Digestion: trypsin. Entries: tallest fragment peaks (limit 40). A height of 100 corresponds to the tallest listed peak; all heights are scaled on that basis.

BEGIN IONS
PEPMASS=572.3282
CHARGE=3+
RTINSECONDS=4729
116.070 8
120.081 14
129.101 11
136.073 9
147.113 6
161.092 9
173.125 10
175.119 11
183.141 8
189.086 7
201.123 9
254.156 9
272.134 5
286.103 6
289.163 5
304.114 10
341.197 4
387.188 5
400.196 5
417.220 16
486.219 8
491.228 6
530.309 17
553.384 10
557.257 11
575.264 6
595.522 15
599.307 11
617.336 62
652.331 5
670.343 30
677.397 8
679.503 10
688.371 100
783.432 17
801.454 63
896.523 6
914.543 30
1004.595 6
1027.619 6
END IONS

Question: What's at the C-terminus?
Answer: Arginine (R)

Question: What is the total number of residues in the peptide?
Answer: It has 16 residues.

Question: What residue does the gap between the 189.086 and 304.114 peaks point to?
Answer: gap=115.028; residue=aspartate (D); residue mass=115.027

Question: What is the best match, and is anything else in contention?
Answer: TSDLASIILLASLQNR
Certainty: 99%

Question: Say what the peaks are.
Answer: a2 = 161.092 | y1 = 175.119 | b2 = 189.086 | int(SI) = 201.123 | y2-NH3 = 272.134 | b3-H2O = 286.103 | y2 = 289.163 | b3 = 304.114 | int(SDLA) = 387.188 | y3-NH3 = 400.196 | y3 = 417.220 | y4 = 530.309 | b6-H2O = 557.257 | b6 = 575.264 | y5 = 617.336 | b7-H2O = 670.343 | y6 = 688.371 | b8-H2O = 783.432 | y7 = 801.454 | b9-H2O = 896.523 | y8 = 914.543 | b10 = 1027.619

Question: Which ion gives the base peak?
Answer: It is y6 at m/z 688.371: the last 6 residues (ASLQNR), charge 1+.

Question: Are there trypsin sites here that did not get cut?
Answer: None.

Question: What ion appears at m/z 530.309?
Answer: m/z 530.309 is y4: the last 4 residues (LQNR), charge 1+.